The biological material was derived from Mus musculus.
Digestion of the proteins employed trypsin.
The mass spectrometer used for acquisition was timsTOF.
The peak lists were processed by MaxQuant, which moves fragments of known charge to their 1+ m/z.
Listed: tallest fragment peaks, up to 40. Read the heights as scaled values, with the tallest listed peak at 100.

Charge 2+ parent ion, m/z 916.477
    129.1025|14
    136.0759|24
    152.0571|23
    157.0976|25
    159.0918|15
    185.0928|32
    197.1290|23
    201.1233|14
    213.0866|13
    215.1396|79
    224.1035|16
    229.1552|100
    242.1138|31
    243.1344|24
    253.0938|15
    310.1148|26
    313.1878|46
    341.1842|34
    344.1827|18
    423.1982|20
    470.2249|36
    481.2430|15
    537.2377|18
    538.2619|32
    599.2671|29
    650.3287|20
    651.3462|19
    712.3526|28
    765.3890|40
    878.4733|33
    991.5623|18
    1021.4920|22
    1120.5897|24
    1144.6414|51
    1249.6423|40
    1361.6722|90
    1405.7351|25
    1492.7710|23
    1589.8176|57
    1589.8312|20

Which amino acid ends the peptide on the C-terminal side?
Leucine or isoleucine (L/I).

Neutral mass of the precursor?
1830.939 Da, which is the difference m/z − 1.00728 multiplied by 2.

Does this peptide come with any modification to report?
Modifications to report: none.

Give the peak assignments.
y_2 (229.1552); y_3 (344.1827); y_4 (481.2430); y_5 (538.2619); y_6 (651.3462); y_7 (765.3890); y_8 (878.4733); y_9 (991.5623); y_11 (1249.6423); y_13 (1405.7351); y_14 (1492.7710); y_15 (1589.8176); b_2 (243.1344); b_7 (712.3526); a_2 (215.1396); GV-CO internal (129.1025); GV internal (157.0976); PS internal (185.0928); DP internal (213.0866); PSG-H2O internal (224.1035); PSG internal (242.1138); HD internal (253.0938); GHD internal (310.1148); PSGV internal (341.1842); LGHD internal (423.1982); PSGVE internal (470.2249); PSGVEE internal (599.2671)

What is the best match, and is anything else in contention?
ELPSGVEELLNLGHDPL [0.99]

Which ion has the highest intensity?
m/z 229.1552 corresponds to y_2, i.e. the last 2 residues (PL), charge 1+.

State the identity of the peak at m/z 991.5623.
m/z 991.5623, ion y_9, the last 9 residues (LLNLGHDPL), charge 1+.